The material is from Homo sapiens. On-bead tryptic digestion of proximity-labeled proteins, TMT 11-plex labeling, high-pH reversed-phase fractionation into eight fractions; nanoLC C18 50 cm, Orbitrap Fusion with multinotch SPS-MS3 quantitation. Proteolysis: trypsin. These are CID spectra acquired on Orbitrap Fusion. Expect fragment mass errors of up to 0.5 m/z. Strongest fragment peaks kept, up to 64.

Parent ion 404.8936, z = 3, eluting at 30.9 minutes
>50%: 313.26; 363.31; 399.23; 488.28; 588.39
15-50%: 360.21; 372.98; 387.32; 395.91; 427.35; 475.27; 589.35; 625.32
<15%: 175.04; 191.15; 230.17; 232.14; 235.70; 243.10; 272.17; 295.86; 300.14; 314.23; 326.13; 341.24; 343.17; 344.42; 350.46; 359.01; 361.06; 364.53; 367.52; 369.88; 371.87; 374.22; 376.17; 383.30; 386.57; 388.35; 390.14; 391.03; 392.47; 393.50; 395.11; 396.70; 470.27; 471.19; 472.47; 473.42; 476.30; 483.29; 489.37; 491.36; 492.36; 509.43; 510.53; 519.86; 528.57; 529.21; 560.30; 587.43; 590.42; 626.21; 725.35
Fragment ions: 175.04: y1 | 232.14: y2 | 313.26: y5 2+ | 343.17: y3-NH3 | 360.21: y3 | 361.06: y3 isotope | 363.31: b5 2+ | 369.88: y6 2+ | 399.23: prec-H2O 3+ | 427.35: b6 2+ | 471.19: y4-NH3 | 475.27: b3 | 476.30: b3 isotope | 488.28: y4 | 489.37: y4 isotope | 491.36: b7 2+ | 519.86: b8 2+ | 588.39: b4 | 589.35: b4 isotope | 625.32: y5 | 626.21: y5 isotope | 725.35: b5
Rank 1: (tmt)-SSAIHQQGR
Posterior probability: 0.99
Modified residues: a TMT 6/10/11-plex tag on the N-terminus | Chemical formula: C47[13C]4H86N17[15N]O16 | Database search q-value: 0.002 | Protein: Ectopic P granules protein 5 homolog (EPG5, Q9HCE0) | Position in protein: 409-417 | Observed mass: 1211.659 Da | Stretches of unproven order: S1-A3